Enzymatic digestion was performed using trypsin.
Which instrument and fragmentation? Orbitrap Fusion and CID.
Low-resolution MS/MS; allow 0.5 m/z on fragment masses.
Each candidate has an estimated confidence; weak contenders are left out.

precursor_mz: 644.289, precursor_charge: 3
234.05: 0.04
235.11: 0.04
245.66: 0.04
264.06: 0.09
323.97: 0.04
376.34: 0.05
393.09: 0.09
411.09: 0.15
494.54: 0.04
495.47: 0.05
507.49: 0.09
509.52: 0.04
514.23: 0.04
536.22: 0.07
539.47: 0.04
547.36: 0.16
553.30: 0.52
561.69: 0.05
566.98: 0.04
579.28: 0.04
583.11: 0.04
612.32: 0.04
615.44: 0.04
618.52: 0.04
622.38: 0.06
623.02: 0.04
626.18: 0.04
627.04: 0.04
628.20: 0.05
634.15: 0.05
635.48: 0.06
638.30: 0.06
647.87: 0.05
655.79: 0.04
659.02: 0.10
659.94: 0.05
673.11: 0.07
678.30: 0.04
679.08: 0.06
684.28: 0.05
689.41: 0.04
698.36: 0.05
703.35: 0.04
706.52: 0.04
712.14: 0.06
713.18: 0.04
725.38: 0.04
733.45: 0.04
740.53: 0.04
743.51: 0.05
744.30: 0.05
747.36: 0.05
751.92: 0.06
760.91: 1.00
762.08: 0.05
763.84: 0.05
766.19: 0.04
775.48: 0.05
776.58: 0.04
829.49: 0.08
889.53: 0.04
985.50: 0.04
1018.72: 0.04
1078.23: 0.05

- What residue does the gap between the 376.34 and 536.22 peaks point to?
  Between the peaks lies a gap of 159.88, matching cysteine (C) with carbamidomethylation, for which the residue mass is 160.03.

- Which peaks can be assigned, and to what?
  y1 at 376.34; b3-18 at 393.09; b3 at 411.09; y10(3+) at 507.49; y2 at 536.22; y11-18(3+) at 547.36; y11(3+) at 553.30; y8(2+) at 647.87; y4 at 744.30; y10(2+) at 760.91; b6 at 766.19; y11(2+) at 829.49

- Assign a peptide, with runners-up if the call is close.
  SWHPEEFNC(cam)AHC(cam)K(tmt) - 99%

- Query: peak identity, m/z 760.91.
  m/z 760.91 is due to y10(2+), that is, the last 10 residues (PEEFNCAHCK), charge 2+.